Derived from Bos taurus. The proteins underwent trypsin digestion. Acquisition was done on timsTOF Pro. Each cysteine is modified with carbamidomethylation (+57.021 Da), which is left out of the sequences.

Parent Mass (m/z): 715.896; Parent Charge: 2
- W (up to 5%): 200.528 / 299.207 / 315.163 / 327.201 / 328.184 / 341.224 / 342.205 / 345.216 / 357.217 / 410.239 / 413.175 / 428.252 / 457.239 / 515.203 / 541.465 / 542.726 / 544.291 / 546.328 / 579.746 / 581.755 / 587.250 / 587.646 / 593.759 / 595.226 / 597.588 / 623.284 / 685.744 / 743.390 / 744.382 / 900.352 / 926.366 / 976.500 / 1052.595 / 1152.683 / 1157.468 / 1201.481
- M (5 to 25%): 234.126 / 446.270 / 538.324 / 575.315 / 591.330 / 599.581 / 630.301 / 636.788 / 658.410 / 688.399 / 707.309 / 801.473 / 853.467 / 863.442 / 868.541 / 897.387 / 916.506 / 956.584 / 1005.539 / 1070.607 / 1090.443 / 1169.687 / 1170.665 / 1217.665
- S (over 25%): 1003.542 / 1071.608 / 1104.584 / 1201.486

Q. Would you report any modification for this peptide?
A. No, none to report.

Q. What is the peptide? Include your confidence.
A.
* AAAITSDILETLGR [99%]

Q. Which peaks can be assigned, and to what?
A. y4+ at 446.270, y5+ at 575.315, y6+ at 688.399, y7+ at 801.473, y8+ at 916.506, y9+ at 1003.542, y10+ at 1104.584, y11+ at 1217.665, b4+ at 327.201, b5+ at 428.252, b7+ at 630.301, b8+ at 743.390, y10-NH3++ at 544.291, b5-H2O+ at 410.239, a4+ at 299.207

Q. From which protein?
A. Periostin (POSTN, D1Z308), residues 252 to 265; the same sequence is also encoded elsewhere (other genes: 3).

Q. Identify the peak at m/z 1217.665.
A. The peak at m/z 1217.665 comes from y11+, that is, the last 11 residues (ITSDILETLGR), charge 1+.